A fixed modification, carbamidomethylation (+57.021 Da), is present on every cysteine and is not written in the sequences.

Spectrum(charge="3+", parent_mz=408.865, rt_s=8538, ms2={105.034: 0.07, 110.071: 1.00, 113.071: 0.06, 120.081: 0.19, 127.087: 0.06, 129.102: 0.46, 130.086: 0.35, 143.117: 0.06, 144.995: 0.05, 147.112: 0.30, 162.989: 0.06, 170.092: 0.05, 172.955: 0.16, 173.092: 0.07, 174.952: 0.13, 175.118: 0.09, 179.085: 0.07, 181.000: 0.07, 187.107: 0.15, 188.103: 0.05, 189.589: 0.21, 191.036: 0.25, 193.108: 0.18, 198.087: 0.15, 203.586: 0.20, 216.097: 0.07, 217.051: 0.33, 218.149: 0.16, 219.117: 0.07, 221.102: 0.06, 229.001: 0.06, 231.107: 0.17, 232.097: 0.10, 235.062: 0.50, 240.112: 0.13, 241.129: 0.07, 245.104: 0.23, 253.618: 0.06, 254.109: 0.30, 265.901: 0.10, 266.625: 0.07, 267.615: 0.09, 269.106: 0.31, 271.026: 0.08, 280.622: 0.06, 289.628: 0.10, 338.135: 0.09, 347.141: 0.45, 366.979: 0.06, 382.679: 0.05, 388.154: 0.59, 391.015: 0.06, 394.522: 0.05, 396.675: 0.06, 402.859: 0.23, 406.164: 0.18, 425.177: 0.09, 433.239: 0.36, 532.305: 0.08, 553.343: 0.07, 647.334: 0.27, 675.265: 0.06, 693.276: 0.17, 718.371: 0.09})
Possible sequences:
1. HMHTADVGGTAK 99%
PTMs: none
Measured neutral mass: 1223.573 Da
Peak annotations: 147.112 (y1), 218.149 (y2), 433.239 (y5), 532.305 (y6), 647.334 (y7), 718.371 (y8), 269.106 (b2), 406.164 (b3), 203.586 (b3^2+), 254.109 (b4^2+), 289.628 (b5^2+), 693.276 (b6), 347.141 (b6^2+), 396.675 (b7^2+), 129.102 (y1-H2O), 130.086 (y1-NH3), 388.154 (b3-H2O), 245.104 (b4-H2O^2+), 280.622 (b5-H2O^2+), 675.265 (b6-H2O), 338.135 (b6-H2O^2+), 402.859 (p-H2O^3+), 173.092 (int TA), 198.087 (int GGT-H2O), 216.097 (int GGT), 425.177 (int HTAD), 110.071 (H immonium)

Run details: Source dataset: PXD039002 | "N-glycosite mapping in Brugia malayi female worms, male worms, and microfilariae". Source species: Brugia malayi. Conditions of this sample: material: whole worms; time: adult male; treatment: PNGase F deglycosylation in 18O water; extract: total tryptic peptides (no enrichment). Proteins were subjected to digestion with trypsin. These spectra were measured on Q Exactive.